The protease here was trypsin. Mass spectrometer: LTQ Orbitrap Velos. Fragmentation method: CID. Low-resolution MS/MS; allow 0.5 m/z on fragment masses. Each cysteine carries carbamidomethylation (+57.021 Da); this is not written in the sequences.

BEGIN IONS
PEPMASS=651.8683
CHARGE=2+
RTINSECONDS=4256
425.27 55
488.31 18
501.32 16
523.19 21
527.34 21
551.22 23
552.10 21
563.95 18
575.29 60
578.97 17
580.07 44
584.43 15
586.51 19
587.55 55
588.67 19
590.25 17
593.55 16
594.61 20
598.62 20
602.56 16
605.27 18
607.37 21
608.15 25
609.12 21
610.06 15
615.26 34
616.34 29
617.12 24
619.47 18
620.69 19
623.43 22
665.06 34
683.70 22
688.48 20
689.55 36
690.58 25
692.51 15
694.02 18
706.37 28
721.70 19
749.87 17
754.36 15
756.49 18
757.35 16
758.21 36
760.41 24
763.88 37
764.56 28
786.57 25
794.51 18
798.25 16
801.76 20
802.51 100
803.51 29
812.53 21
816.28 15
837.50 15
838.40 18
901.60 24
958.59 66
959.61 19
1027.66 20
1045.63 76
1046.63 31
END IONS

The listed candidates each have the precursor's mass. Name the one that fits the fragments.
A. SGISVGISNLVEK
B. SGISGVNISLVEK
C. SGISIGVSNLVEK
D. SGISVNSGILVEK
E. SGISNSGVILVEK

SGISGVNISLVEK, choice B. Ion matches (b and y): 11 for A, 13 for B, 9 for C, 7 for D and 8 for E.

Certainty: 99%
Fragment ions:
* 488.31 = y4
* 501.32 = b6
* 575.29 = y5
* 580.07 = y11++
* 615.26 = b7
* 688.48 = y6
* 802.51 = y7
* 803.51 = y7 isotope
* 901.60 = y8
* 958.59 = y9
* 959.61 = y9 isotope
* 1027.66 = b11
* 1045.63 = y10
* 1046.63 = y10 isotope